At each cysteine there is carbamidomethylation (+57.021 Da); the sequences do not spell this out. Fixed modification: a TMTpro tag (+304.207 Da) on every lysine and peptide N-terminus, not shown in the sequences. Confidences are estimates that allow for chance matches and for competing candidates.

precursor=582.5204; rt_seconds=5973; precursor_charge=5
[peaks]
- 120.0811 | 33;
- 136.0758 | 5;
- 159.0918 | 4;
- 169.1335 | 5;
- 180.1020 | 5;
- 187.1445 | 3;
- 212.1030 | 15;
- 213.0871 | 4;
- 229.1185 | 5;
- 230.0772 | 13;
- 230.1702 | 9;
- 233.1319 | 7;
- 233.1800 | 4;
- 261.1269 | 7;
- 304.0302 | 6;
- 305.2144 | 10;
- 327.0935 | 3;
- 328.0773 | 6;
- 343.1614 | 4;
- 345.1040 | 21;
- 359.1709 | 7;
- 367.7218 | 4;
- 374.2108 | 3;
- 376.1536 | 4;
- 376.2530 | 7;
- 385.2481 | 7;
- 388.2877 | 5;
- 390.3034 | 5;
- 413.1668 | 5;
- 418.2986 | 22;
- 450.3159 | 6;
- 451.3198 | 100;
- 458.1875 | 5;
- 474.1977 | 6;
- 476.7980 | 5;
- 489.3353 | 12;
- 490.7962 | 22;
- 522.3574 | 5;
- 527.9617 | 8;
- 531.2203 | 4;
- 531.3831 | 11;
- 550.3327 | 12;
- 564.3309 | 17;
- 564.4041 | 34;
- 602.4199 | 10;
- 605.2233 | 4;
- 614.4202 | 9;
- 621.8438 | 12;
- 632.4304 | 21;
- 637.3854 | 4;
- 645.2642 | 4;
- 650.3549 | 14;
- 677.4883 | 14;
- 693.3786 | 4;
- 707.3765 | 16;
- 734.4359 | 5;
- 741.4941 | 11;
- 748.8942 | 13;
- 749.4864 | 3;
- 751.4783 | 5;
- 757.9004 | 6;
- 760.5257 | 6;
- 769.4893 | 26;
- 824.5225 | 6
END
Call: IITHPNFN(deam)GNTLDNDIM(ox)LIK [very high, 98%]
Calculated monoisotopic mass: 2907.5661 Da
Precursor mass error: -0.2 ppm
Explained intensity: 77%
Cleavages seen: 14 of 19
Source protein: Trypsin (P00761)
Precursor neutral mass: 2907.566 Da
Residues whose order the peaks leave open: P5-N6, L12-I16
Annotated peaks: y1 (451.3198), y2 (564.4041), y3 (677.4883), y4 (824.5225), b1 (418.2986), b2 (531.3831), b3 (632.4304), b4 (769.4893), b4++ (385.2481), b6++ (490.7962), b7++ (564.3309), b8++ (621.8438), b9++ (650.3549), b10++ (707.3765), b11++ (757.9004), y4-CH4SO (760.5257), b3-H2O (614.4202), b4-H2O (751.4783), b11-H2O++ (748.8942), a1 (390.3034), a4 (741.4941), int PN (212.1030), int LD (229.1185), int DN (230.0772), int IM(ox)-CO (233.1319), int IM(ox) (261.1269), int LDN (343.1614), int DND (345.1040), int PNF (359.1709), int IM(ox)L (374.2108), int DIM(ox) (376.1536), int LDND (458.1875), int PNFN(deam) (474.1977), int PNFN(deam)G (531.2203), int PNFN(deam)GN (645.2642), imm. F (120.0811), intact tag (305.2144)

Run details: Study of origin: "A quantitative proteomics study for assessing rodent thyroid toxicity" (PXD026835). Sample from Rattus norvegicus. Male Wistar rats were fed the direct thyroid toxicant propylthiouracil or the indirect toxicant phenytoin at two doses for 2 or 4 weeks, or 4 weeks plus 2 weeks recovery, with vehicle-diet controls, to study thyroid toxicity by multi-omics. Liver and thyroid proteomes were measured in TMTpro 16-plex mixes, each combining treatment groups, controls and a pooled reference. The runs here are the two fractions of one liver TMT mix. Experimental condition: strain: Wistar (RjHan:WI), male; material: liver; fraction: 2. The proteins underwent trypsin digestion. Instrument used: Q Exactive HF. Fragmentation used: HCD.